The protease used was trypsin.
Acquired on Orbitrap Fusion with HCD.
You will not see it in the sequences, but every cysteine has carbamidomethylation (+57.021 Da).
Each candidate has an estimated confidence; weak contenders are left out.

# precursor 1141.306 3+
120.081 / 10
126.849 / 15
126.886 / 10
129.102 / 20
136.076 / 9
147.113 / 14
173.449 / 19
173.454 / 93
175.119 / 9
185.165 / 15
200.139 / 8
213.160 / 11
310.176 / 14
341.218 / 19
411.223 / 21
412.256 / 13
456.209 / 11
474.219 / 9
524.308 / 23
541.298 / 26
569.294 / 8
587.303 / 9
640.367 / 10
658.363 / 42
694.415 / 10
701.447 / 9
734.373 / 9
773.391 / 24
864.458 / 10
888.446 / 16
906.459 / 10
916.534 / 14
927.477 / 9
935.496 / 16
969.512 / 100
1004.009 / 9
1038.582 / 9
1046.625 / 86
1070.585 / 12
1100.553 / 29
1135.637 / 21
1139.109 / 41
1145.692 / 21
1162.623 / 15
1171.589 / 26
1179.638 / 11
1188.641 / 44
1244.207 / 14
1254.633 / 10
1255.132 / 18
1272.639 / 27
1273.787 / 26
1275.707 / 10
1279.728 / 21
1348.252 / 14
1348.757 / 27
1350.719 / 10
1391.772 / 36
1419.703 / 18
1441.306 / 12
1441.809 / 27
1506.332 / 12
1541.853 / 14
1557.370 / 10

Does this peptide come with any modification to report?
Nope.

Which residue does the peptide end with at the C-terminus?
K = lysine.

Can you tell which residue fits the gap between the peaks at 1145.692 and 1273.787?
A difference of 128.095 is observed; it matches lysine (K), residue mass 128.095.

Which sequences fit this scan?
LVQAEVSHANILSIDTEEAKKVPGVVAVLTYK
Probability correct: 99%
Also possible: n/a

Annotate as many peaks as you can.
y1+	147.113
y2+	310.176
y3+	411.223
y4+	524.308
y6+	694.415
y10+	1046.625
y11+	1145.692
y12+	1273.787
y13++	701.447
y17++	916.534
y23++	1244.207
y24++	1279.728
y25++	1348.252
y26++	1391.772
y27++	1441.306
y30+++	1070.585
b2+	213.160
b3+	341.218
b4+	412.256
b5+	541.298
b6+	640.367
b8+	864.458
b9+	935.496
b11+	1162.623
b12+	1275.707
b21++	1139.109
b22++	1188.641
b29++	1506.332
y1-H2O+	129.102
b22-H2O++	1179.638
a2+	185.165
precursor-NH3+++	1135.637
AK internal	200.139
immonium Y	136.076
y25++ isotope	1348.757
y27++ isotope	1441.809